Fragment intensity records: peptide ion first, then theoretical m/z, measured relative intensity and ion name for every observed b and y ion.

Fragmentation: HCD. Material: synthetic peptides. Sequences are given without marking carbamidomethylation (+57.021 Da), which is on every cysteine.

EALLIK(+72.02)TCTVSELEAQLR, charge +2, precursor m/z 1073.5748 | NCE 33
175.119 100 y1
201.087 8 b2
288.203 26 y2
314.171 31 b3
416.262 26 y3
427.255 7 b4
487.299 97 y4
616.341 45 y5
644.844 45 b11++
916.993 40 y15++
945.500 13 y8
1044.568 47 y9
1288.682 12 b11

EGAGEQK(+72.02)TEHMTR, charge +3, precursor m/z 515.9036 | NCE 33
175.119 23 y1
187.071 77 b2
204.107 1 y3++
258.108 21 b3
272.637 25 y4++
276.167 32 y2
315.130 13 b4
337.158 6 y5++
387.682 36 y6++
407.207 52 y3
487.740 80 y7++
544.266 92 y4
551.769 36 y8++
616.290 15 y9++
644.801 71 y10++
673.309 48 y5
680.320 15 y11++
708.830 9 y12++
774.356 100 y6
974.472 40 y7
1102.531 9 y8
1288.595 1 y10

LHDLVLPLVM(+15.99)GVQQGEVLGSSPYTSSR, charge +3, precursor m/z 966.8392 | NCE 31
175.119 19 y1
240.134 13 b4++
251.150 29 b2
349.183 9 y3
355.677 2 y6++
366.177 22 b3
394.737 8 b7++
479.261 24 b4
578.330 53 b5
670.328 3 y13++
691.414 80 b6
710.347 27 y6
797.379 8 y7
798.387 39 y15++
873.466 8 b16++
884.411 51 y8
901.551 9 b8
941.432 100 y9
949.949 3 y18++
1000.619 16 b9
1054.516 56 y10
1153.585 11 y11
1282.627 2 y12
1339.649 28 y13
1362.699 4 b26++
1431.803 2 b13
1467.707 9 y14
1559.861 2 b14
1595.766 3 y15

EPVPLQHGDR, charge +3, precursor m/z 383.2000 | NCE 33
175.119 100 y1
227.103 17 b2
242.617 15 y4++
290.146 4 y2
347.167 28 y3
363.188 16 y6++
411.714 31 y7++
484.226 59 y4
612.285 53 y5
725.369 29 y6
822.422 5 y7

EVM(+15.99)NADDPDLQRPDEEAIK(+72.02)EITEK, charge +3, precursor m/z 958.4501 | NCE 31
147.113 32 y1
229.118 15 b2
276.155 12 y2
376.154 7 b3
377.203 8 y3
490.197 1 b4
490.287 12 y4
619.330 2 y5
676.261 1 b6
749.336 2 b13++
815.420 8 y13++
819.446 3 y6
879.449 9 y14++
888.340 2 b8
932.530 4 y7
935.892 7 b16++
935.991 8 y15++
993.505 1 y16++
1042.031 100 y17++
1099.545 21 y18++
1132.610 3 y9
1157.058 14 y19++
1192.577 6 y20++
1249.598 23 y21++
1261.652 1 y10
1299.597 7 b22++
1376.679 1 y11
1870.976 2 y15